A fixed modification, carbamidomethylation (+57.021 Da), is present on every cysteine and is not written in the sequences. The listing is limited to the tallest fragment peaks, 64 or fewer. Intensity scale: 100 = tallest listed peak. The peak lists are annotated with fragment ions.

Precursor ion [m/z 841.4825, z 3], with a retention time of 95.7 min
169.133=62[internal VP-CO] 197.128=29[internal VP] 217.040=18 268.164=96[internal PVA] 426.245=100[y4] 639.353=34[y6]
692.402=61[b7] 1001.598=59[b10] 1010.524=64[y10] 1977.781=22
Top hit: LALHTGVPVIPVAMIGTNVVNPPGR
Assignment confidence: possible, 60%
Measured neutral mass: 2521.426 Da

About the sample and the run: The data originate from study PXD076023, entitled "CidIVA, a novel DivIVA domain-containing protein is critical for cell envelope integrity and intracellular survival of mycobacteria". Sample conditions: organism: Mycobacterium smegmatis; material: cell lysate immunoprecipitate; treatment: anti-FLAG pull-down; time: 12 h growth. Peptides were generated by digestion with trypsin. Spectra were acquired by HCD fragmentation; the instrument was orbitrap.